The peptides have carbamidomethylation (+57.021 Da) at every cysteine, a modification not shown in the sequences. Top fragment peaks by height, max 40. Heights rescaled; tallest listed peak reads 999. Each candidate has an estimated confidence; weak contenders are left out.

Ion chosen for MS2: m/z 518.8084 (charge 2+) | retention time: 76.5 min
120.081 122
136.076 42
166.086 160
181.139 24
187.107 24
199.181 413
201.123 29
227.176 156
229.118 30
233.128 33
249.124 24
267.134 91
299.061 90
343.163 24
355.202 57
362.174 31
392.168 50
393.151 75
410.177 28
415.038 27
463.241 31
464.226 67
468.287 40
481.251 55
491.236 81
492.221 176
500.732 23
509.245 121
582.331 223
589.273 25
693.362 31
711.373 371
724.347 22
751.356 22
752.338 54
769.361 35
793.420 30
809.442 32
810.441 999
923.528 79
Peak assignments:
181.139 → y1
355.202 → y3
468.287 → y4
582.331 → y5
711.373 → y6
810.441 → y7
923.528 → y8
227.176 → b2
693.362 → y6-H2O
793.420 → y7-NH3
199.181 → a2
201.123 → internal-LS
229.118 → internal-VE
343.163 → internal-VEN
Peptide: LIVENLSSR[Label:13C(6)] (99%)
PTMs: a heavy SILAC label on R9
Formula: C38[13C]6H79N13O15
Theoretical neutral mass: 1035.6020 Da
Precursor mass error: +0.2 ppm
Explained intensity: 62%
Bonds covered: 7 of 8
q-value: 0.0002
Precursor neutral mass: 1035.602 Da
Residues the ladder does not order: none

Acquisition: The sample analysed here came from Homo sapiens. The study captures proteins bound to CGG repeat RNA inside cells to find regulators of repeat-associated non-AUG (RAN) translation in FXTAS. HEK293T cells were SILAC-labelled, with light cells expressing a PP7-tagged AUG-nLuc control RNA, medium cells a CGG100 repeat RNA and heavy cells a GGGGCC70 repeat RNA. Tagged RNAs were pulled down via FLAG-tagged PP7 coat protein under basal conditions or after thapsigargin-induced stress, in two independent experiments. Experimental condition: strain: HEK293T; material: cells; extract: FLAG pull-down of PP7-tagged RNA. Protease: trypsin. Recorded with HCD fragmentation (instrument: Orbitrap Fusion).